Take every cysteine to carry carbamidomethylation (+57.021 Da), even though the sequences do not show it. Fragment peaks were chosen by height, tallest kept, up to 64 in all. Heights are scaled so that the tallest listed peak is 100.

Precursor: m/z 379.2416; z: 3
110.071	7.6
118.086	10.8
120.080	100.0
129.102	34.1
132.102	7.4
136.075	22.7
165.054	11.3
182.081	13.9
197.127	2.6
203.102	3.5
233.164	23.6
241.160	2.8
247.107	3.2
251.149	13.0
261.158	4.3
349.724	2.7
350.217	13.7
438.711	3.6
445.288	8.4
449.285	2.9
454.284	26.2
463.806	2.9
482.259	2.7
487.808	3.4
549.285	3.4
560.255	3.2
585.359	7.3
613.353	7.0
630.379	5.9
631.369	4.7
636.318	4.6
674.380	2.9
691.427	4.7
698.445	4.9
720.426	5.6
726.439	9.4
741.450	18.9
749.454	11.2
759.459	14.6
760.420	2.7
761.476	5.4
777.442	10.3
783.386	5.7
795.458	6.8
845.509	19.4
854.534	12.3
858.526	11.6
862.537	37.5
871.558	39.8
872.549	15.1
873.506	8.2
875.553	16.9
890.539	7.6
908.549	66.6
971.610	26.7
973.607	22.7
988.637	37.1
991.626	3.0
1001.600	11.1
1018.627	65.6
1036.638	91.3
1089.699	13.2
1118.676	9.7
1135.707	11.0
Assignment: FLFRRGLKV, almost certain, 99%
Elemental formula: C55H90N16O10 | Theoretical neutral mass: 1134.7026 Da | Share of listed intensity explained: 40% | Cleavages seen: 6 of 8 | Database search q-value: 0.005 | From protein: UAP56-interacting factor (FYTTD1, Q96QD9) | Protein positions: 191-199 | Observed mass: 1134.703 Da
Peak identities:
immonium F	120.080
b8	1018.627
a7	862.537
y8	988.637
y8-NH3	971.610
a2	233.164
y7	875.553
y7-NH3	858.526
a6	749.454
b8-NH3	1001.600
prec	1135.707
y1	118.086
b6	777.442
b7-NH3	873.506
b7	890.539
b5	720.426
b2	261.158
b6-NH3	760.420

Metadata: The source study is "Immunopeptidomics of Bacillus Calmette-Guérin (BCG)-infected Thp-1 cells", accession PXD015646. PMA-differentiated THP-1 cells infected with BCG-GFP; lysis, immunoprecipitation with W6/32 (HLA class I), acid elution, RP-HPLC cleanup into two pooled fractions (odd/even); nanoLC-MS/MS on Orbitrap Fusion Lumos, HCD, searched with no enzyme specificity. The sample: organism: Homo sapiens infected with Mycobacterium bovis BCG; strain: THP-1; material: macrophage-like cells (PMA-differentiated); treatment: infection with BCG-GFP; extract: HLA class I-bound peptides (W6/32 immunoprecipitation); fraction: pooled even HPLC fractions. Note that the peptides were measured with no protease digestion. The spectra were recorded on Orbitrap Fusion Lumos.